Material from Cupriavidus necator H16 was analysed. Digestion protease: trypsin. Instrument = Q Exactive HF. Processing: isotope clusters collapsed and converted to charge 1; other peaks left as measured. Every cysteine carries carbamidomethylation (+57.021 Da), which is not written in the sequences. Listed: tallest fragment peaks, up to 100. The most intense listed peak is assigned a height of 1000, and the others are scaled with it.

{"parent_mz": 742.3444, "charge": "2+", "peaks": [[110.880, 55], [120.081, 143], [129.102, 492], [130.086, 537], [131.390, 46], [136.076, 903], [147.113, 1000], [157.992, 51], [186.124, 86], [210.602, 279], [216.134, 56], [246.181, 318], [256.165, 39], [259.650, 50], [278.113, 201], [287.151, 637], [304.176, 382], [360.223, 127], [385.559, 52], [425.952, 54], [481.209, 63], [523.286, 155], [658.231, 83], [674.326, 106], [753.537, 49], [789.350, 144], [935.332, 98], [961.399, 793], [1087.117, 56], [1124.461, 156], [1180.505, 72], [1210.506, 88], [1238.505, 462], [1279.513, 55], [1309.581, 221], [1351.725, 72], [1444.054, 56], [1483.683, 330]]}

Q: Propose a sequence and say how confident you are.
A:
1) FRPGTDDGDYNVK [almost certain]

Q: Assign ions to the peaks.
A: {"120.08": "immonium F", "129.10": "y1-H2O", "130.09": "y1-NH3", "136.08": "immonium Y", "147.11": "y1", "246.18": "y2", "278.11": "internal YN", "287.15": "b2-NH3", "304.18": "b2", "360.22": "y3", "523.29": "y4", "674.33": "b6", "789.35": "b7", "961.40": "b9", "1124.46": "b10", "1180.51": "y11", "1210.51": "a11", "1238.51": "b11", "1483.68": "p"}

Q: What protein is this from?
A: Translation initiation factor IF-3 (infC, A0AAE5ZCV1), residues 92 to 104.

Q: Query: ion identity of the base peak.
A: For m/z 147.113, the assignment is y1: the last residue (K), charge 1+.

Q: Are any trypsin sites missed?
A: No, none.